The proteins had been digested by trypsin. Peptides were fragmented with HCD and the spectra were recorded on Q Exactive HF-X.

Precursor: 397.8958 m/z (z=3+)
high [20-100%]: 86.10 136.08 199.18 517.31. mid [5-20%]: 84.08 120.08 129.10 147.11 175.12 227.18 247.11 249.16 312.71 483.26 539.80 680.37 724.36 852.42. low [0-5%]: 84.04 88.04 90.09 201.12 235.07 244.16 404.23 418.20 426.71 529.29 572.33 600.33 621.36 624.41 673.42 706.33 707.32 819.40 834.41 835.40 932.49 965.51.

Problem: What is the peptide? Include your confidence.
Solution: ILIQERYEK
Estimated probability: 99%

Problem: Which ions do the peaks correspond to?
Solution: 84.04 (imm(E-18)); 84.08 (imm(K-17)); 86.10 (imm(L/I)); 129.10 (y1-18); 136.08 (imm(Y)); 147.11 (y1); 199.18 (a2); 227.18 (b2); 418.20 (y6-17(2+)); 426.71 (y6(2+)); 483.26 (y7(2+)); 539.80 (y8(2+)); 724.36 (y5); 834.41 (y6-18); 835.40 (y6-17); 852.42 (y6); 965.51 (y7)

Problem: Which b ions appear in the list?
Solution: b2.